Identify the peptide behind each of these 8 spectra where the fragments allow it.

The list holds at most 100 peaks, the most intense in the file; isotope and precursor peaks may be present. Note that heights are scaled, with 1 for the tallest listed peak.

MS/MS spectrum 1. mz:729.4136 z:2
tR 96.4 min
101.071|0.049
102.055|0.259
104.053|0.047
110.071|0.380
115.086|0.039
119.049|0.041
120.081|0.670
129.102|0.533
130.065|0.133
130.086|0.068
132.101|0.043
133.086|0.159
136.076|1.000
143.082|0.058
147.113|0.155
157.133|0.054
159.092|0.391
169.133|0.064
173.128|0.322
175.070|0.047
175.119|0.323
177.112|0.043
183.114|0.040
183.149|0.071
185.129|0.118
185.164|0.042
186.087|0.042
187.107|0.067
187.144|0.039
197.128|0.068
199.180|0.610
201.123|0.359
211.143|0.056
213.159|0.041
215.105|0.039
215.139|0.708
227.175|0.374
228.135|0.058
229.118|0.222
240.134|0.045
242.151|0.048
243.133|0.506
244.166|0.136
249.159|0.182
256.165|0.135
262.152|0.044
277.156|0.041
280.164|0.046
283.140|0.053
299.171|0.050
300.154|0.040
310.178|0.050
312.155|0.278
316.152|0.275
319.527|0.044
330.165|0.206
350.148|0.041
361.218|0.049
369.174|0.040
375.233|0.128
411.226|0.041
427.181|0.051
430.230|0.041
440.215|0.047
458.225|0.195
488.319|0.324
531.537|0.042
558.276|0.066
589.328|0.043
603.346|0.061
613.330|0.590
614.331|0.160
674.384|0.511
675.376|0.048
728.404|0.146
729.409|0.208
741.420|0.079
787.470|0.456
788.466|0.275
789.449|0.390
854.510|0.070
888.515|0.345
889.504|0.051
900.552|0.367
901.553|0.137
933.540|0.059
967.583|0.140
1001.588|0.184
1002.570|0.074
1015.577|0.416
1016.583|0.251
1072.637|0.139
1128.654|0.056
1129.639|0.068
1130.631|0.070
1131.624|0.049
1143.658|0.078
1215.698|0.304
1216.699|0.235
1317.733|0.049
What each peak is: y1+ at 175.119, y2+ at 262.152, y3+ at 375.233, y4+ at 488.319, y5+ at 603.346, y6+ at 674.384, y7+ at 787.470, y8+ at 900.552, y9+ at 1015.577, y10+ at 1128.654, y11+ at 1215.698, b2+ at 243.133, b3+ at 330.165, b5+ at 558.276, b3-H2O+ at 312.155, a2+ at 215.139, parent++ at 729.409, internal LAD at 300.154, internal SLD at 316.152, imm. E at 102.055, y7+ isotope at 788.466, y8+ isotope at 901.553, y9+ isotope at 1016.583, y11+ isotope at 1216.699
Proposed peptide: LESLDILADLLSR
Conf.: 0.99
Protein match: Cullin-associated NEDD8-dissociated protein 1 (Cand1, Q9VKY2)
Species: Drosophila melanogaster
Measured neutral mass: 1456.813 Da

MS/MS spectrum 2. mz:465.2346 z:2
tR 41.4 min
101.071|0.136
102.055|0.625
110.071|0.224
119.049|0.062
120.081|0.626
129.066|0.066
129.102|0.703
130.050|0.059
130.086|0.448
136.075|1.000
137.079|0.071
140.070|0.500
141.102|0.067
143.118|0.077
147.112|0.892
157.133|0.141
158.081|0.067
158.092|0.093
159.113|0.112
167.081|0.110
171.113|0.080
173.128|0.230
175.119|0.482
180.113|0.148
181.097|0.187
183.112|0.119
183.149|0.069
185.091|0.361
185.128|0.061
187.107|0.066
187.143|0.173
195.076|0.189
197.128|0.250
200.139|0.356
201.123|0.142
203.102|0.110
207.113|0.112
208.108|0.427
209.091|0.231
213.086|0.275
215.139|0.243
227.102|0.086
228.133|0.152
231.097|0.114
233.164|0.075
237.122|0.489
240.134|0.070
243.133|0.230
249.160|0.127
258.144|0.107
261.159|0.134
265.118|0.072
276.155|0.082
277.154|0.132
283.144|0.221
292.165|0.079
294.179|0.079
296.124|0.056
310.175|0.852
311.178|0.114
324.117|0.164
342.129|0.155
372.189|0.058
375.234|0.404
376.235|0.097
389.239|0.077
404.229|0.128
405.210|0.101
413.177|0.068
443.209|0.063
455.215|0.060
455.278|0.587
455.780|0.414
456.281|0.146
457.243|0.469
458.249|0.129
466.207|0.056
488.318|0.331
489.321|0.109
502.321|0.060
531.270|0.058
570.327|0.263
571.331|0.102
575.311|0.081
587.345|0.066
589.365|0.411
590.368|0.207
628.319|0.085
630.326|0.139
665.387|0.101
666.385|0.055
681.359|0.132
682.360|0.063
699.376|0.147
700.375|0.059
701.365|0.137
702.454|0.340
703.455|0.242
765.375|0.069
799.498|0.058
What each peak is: y1+ at 147.112, y2+ at 276.155, y5+ at 699.376, b2+ at 231.097, y1-H2O+ at 129.102, y1-NH3+ at 130.086, y2-H2O+ at 258.144, y3-H2O+ at 405.210, y5-H2O+ at 681.359, b2-H2O+ at 213.086, a2+ at 203.102, imm. E at 102.055, imm. F at 120.081, imm. Y at 136.075, imm. Y isotope at 137.079, y5-H2O+ isotope at 682.360, y5+ isotope at 700.375
Proposed peptide: TEIYFEK
Conf.: 0.75
Measured neutral mass: 928.455 Da

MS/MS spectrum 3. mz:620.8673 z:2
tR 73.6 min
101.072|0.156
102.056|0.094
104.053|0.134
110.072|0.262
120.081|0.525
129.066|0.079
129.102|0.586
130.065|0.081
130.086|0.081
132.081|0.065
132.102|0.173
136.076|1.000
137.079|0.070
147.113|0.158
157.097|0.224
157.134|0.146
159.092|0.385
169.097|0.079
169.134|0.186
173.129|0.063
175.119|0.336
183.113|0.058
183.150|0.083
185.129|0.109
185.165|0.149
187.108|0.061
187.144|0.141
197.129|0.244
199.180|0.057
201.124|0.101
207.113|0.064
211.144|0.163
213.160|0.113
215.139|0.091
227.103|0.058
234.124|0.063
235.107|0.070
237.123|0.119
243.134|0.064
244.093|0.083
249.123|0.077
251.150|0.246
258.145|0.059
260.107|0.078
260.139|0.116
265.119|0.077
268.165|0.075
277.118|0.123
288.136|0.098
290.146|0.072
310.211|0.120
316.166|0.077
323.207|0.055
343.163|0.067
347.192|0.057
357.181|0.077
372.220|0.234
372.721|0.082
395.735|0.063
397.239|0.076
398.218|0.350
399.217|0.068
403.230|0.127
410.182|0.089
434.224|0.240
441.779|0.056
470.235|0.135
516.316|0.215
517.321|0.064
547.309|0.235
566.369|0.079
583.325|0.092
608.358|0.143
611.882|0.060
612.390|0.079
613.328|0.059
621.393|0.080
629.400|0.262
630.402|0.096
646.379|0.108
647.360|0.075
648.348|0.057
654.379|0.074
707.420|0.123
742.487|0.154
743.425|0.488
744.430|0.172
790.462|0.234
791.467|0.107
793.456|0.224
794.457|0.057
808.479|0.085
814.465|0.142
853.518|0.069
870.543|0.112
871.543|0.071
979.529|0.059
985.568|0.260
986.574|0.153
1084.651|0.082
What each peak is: y1+ at 175.119, y2+ at 290.146, y3+ at 403.230, y4+ at 516.316, y5+ at 629.400, y6+ at 742.487, y7+ at 870.543, y8+ at 985.568, b2+ at 157.097, y7-NH3+ at 853.518, a2+ at 129.102, imm. Q at 101.072, y4+ isotope at 517.321, y5+ isotope at 630.402, y7+ isotope at 871.543, y8+ isotope at 986.574
Proposed peptide: GVVDQLILLDR
Conf.: 0.99
Protein match: Vacuolar protein sorting-associated protein 33A (car, Q9Y1I2)
Species: Drosophila melanogaster
Measured neutral mass: 1239.720 Da

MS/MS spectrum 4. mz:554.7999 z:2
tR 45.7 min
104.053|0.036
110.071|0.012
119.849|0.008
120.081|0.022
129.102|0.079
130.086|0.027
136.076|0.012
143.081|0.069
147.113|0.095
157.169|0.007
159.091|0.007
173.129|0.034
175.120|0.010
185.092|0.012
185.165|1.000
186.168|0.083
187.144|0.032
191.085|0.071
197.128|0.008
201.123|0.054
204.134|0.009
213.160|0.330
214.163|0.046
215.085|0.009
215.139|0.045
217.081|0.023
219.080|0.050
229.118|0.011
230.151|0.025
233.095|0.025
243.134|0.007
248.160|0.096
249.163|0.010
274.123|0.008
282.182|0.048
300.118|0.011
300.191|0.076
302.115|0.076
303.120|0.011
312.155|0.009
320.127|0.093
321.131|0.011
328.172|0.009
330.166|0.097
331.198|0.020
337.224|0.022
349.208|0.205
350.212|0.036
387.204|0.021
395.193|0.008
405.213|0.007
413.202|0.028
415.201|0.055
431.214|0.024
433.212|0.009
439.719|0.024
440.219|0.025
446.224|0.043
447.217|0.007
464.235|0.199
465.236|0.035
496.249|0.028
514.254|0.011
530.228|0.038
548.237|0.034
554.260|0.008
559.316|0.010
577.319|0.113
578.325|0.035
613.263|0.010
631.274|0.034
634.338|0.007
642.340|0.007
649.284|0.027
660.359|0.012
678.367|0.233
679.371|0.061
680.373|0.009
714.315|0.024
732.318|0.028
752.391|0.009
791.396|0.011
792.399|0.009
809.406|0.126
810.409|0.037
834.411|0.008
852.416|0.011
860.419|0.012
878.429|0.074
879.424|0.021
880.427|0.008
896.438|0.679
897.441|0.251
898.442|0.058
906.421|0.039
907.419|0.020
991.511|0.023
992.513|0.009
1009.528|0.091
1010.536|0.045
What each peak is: y1+ at 147.113, y2+ at 248.160, y3+ at 349.208, y4+ at 464.235, y5+ at 577.319, y6+ at 678.367, y7+ at 809.406, y8+ at 896.438, y9+ at 1009.528, b2+ at 213.160, b3+ at 300.191, y1-H2O+ at 129.102, y1-NH3+ at 130.086, y2-H2O+ at 230.151, y3-H2O+ at 331.198, y4-H2O+ at 446.224, y6-H2O+ at 660.359, y7-H2O+ at 791.396, y8-H2O+ at 878.429, y8-H2O++ at 439.719, y9-H2O+ at 991.511, b3-H2O+ at 282.182, a2+ at 185.165, internal LS-CO at 173.129, internal TL-CO at 187.144, internal SM-CO at 191.085, internal TL-H2O at 197.128, internal LS at 201.123, internal MT-H2O at 215.085, internal TL at 215.139, internal DT at 217.081, internal SM at 219.080, internal LD at 229.118, internal MT at 233.095, internal SMT-H2O at 302.115, internal TLD-H2O at 312.155, internal SMT at 320.127, internal TLD at 330.166, internal TLDT at 431.214, internal LSMT at 433.212, imm. M at 104.053, a2+ isotope at 186.168, b2+ isotope at 214.163, y2+ isotope at 249.163, internal SMT-H2O isotope at 303.120, internal SMT isotope at 321.131, y3+ isotope at 350.212, y8-H2O++ isotope at 440.219, y4+ isotope at 465.236, y5+ isotope at 578.325, y6+ isotope at 679.371, y6+ 2nd isotope at 680.373, y7-H2O+ isotope at 792.399, y7+ isotope at 810.409, y8+ isotope at 897.441, y8+ 2nd isotope at 898.442, y9-H2O+ isotope at 992.513, y9+ isotope at 1010.536
Proposed peptide: VLSMTLDTTK
Conf.: 0.99
Protein match: Proteasome subunit alpha type-4 (Prosalpha3, P18053)
Species: Drosophila melanogaster
Measured neutral mass: 1107.585 Da

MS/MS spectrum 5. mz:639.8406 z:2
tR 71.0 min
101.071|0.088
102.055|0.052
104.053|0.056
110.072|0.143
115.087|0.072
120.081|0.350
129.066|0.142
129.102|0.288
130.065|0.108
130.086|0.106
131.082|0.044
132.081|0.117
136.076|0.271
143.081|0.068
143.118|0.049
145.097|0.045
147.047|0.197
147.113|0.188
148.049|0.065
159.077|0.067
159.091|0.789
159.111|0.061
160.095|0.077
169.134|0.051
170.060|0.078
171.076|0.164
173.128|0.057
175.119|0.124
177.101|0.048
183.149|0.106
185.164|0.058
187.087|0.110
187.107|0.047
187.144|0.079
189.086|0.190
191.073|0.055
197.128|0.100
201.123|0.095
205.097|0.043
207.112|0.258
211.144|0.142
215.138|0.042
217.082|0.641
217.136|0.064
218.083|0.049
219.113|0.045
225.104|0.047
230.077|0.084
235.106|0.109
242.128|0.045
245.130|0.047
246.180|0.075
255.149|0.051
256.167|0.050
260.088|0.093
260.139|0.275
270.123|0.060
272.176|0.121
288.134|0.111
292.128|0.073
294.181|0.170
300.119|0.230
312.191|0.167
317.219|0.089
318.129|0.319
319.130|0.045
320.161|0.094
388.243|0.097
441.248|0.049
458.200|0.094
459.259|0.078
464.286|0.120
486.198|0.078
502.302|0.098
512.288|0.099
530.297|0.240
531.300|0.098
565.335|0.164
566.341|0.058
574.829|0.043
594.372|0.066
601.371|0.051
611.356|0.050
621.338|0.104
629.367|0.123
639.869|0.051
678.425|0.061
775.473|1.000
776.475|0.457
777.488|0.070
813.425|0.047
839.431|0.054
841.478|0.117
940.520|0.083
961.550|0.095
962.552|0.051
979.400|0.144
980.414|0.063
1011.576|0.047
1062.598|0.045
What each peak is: y1+ at 147.113, y2+ at 246.180, y3+ at 317.219, y4+ at 464.286, y5+ at 565.335, y6+ at 678.425, y7+ at 775.473, y7++ at 388.243, y8+ at 961.550, y9+ at 1062.598, b2+ at 217.082, b3+ at 318.129, y1-H2O+ at 129.102, y1-NH3+ at 130.086, b3-H2O+ at 300.119, b4-H2O+ at 486.198, a2+ at 189.086, internal PLT-H2O at 294.181, internal PLT at 312.191, internal TFA at 320.161, internal PLTF at 459.259, internal PLTFA at 530.297, internal PLTFAV at 629.367, imm. F at 120.081, imm. W at 159.091, imm. W isotope at 160.095, b2+ isotope at 218.083, b3+ isotope at 319.130, internal PLTFA isotope at 531.300, y5+ isotope at 566.341, y7+ isotope at 776.475, y8+ isotope at 962.552
Proposed peptide: TDTWPLTFAVK
Conf.: 0.99
Measured neutral mass: 1277.667 Da

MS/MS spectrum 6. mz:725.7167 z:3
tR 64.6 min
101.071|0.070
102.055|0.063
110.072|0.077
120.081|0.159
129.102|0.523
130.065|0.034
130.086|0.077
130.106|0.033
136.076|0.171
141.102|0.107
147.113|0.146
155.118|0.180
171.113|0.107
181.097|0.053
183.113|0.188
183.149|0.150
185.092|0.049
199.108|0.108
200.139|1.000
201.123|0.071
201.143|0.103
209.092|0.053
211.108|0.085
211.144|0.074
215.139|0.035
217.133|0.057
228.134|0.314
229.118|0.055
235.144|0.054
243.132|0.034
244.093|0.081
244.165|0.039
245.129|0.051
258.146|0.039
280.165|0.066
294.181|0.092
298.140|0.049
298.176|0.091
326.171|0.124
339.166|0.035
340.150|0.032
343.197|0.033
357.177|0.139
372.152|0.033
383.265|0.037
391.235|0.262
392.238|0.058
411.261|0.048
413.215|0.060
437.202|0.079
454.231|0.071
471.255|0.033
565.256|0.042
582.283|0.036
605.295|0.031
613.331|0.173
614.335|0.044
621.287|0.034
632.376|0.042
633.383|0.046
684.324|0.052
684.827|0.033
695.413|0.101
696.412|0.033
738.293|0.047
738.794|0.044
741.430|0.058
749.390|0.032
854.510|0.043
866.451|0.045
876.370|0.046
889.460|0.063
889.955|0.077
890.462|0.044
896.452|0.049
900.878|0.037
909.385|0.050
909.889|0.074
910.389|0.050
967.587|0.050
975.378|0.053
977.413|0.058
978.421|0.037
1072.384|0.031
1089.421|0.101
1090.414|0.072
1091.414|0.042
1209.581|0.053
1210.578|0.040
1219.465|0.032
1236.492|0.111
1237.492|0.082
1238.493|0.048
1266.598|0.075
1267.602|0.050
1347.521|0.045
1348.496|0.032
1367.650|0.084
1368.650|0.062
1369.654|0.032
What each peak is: y1+ at 147.113, y2+ at 294.181, y3+ at 391.235, y5+ at 621.287, y6+ at 749.390, y7+ at 896.452, y10+ at 1209.581, y10++ at 605.295, y11+ at 1266.598, y12+ at 1367.650, y12++ at 684.324, y16++ at 889.460, b2+ at 200.139, b7+ at 695.413, y1-H2O+ at 129.102, y1-NH3+ at 130.086, b2-NH3+ at 183.113, b3-NH3+ at 280.165, internal PSL at 298.176, internal TGPT at 357.177, internal PSLI at 411.261, imm. F at 120.081, y1-H2O+ isotope at 130.106, b2+ isotope at 201.143, y3+ isotope at 392.238, y12++ isotope at 684.827, b7+ isotope at 696.412, y16++ isotope at 889.955, y16++ 2nd isotope at 890.462, y10+ isotope at 1210.578, y11+ isotope at 1267.602, y12+ isotope at 1368.650, y12+ 2nd isotope at 1369.654
Proposed peptide: KAPTPSLITGPTDFKDDPFK
Conf.: 0.99
Protein match: Epidermal growth factor receptor pathway substrate clone 15, isoform A (Eps-15, Q9W111)
Species: Drosophila melanogaster
Measured neutral mass: 2174.128 Da

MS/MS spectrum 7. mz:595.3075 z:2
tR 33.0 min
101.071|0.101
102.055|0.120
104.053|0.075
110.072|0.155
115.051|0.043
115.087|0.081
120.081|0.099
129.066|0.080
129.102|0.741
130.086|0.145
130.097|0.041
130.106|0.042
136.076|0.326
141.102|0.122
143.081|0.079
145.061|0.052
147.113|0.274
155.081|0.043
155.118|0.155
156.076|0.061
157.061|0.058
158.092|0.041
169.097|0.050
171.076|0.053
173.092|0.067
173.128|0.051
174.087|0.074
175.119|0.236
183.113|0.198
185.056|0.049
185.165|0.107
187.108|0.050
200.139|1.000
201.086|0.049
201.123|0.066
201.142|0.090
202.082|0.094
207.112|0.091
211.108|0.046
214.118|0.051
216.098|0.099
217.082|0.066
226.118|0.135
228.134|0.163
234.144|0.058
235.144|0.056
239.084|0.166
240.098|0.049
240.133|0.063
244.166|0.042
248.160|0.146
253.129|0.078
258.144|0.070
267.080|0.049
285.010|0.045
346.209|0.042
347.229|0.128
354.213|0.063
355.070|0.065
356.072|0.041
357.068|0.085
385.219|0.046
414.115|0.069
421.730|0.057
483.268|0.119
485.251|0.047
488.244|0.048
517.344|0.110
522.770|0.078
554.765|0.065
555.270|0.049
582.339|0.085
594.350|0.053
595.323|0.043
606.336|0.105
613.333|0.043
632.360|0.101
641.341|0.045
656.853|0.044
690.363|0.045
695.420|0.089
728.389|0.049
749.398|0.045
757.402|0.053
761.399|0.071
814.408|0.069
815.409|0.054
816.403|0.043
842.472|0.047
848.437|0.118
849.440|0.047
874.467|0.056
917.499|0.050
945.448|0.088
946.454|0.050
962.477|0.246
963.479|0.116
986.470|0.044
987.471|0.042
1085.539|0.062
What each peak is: y1+ at 147.113, y2+ at 248.160, y3+ at 347.229, y6+ at 632.360, y7+ at 761.399, y8+ at 848.437, y9+ at 962.477, b2+ at 228.134, y1-H2O+ at 129.102, y1-NH3+ at 130.086, y9-NH3+ at 945.448, b2-NH3+ at 211.108, a2+ at 200.139, imm. E at 102.055, y1-H2O+ isotope at 130.106, a2+ isotope at 201.142, y8+ isotope at 849.440, y9-NH3+ isotope at 946.454, y9+ isotope at 963.479
Proposed peptide: NINSEDGLVTK
Conf.: 0.99
Measured neutral mass: 1188.600 Da

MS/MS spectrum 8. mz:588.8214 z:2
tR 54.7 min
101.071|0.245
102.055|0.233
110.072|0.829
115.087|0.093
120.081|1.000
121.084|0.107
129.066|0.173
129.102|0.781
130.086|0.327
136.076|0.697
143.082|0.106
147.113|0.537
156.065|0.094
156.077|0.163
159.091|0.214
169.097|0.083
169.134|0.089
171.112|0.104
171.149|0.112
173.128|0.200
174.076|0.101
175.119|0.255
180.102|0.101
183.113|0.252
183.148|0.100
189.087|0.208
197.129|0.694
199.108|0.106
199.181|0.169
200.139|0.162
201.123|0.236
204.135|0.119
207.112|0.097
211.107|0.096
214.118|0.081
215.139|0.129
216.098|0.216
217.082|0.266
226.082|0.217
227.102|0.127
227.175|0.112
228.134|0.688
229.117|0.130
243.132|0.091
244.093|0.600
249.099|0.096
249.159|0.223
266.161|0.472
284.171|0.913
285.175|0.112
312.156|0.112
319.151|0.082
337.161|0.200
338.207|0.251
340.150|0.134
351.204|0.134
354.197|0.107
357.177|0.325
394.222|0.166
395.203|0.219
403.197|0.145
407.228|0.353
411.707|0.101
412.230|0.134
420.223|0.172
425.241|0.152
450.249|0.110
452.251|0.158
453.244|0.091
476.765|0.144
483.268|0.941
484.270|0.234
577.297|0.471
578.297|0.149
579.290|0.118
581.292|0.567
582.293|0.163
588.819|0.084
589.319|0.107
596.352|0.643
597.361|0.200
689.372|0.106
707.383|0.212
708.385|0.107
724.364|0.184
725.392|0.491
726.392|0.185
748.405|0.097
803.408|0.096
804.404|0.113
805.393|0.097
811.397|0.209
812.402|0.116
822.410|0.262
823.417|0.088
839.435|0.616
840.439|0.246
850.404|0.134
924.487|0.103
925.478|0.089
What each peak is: y1+ at 147.113, y2+ at 284.171, y3+ at 412.230, y4+ at 483.268, y5+ at 596.352, y6+ at 725.392, y7+ at 839.435, y7++ at 420.223, y8++ at 476.765, b3+ at 338.207, b4+ at 452.251, b5+ at 581.292, y1-H2O+ at 129.102, y1-NH3+ at 130.086, y2-H2O+ at 266.161, y3-H2O+ at 394.222, y3-NH3+ at 395.203, y6-H2O+ at 707.383, y6-H2O++ at 354.197, y7-NH3+ at 822.410, y7-NH3++ at 411.707, b2-H2O+ at 207.112, a2+ at 197.129, parent++ at 588.819, internal AQH at 337.161, internal LNE at 357.177, internal IAQH at 450.249, imm. Q at 101.071, imm. E at 102.055, imm. H at 110.072, y2+ isotope at 285.175, y4+ isotope at 484.270, b5+ isotope at 582.293, parent++ isotope at 589.319, y6-H2O+ isotope at 708.385, y6+ isotope at 726.392, y7-NH3+ isotope at 823.417, y7+ isotope at 840.439
Proposed peptide: (-17.03)-QILNEIAQHK
Conf.: 0.99
Protein match: Protein peanut (pnut, P40797)
Species: Drosophila melanogaster
Measured neutral mass: 1175.628 Da

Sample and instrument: The sample is from Drosophila melanogaster. Protein digestion was performed with trypsin. Tandem mass spectra were obtained on Q Exactive by means of HCD fragmentation.